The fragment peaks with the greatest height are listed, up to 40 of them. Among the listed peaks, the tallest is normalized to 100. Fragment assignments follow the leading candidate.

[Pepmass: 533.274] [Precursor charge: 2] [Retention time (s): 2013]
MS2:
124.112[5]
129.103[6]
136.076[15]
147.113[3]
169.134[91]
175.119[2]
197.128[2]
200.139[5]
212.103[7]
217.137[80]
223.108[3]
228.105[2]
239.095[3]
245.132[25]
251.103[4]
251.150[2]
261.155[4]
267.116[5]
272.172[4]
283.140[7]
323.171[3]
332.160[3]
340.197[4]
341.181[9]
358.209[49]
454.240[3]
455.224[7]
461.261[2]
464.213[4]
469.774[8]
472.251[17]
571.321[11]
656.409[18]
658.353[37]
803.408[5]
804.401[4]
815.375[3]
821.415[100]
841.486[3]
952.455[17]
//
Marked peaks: 147.113 -> y1 | 261.155 -> y2 | 358.209 -> y3 | 472.251 -> y4 | 571.321 -> y5 | 658.353 -> y6 | 821.415 -> y7 | 952.455 -> y8 | 245.132 -> b2 | 129.103 -> y1-H2O | 340.197 -> y3-H2O | 341.181 -> y3-NH3 | 454.240 -> y4-H2O | 455.224 -> y4-NH3 | 803.408 -> y7-H2O | 217.137 -> a2 | 212.103 -> NP internal | 223.108 -> YS-CO internal | 251.103 -> YS internal | 464.213 -> YSVN internal | 136.076 -> imm. Y
Putative peptide: LMYSVNPNK (confidence 0.99)
Chemical formula: C47H76N12O14S
Theoretical neutral mass: 1064.5325 Da
From protein: Gastrokine-1 (GKN1, Q9NS71)
Residues: 119-127
Protein's organism: Homo sapiens
Precursor neutral mass: 1064.533 Da

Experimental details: Sample from Homo sapiens. Fragmentation | HCD.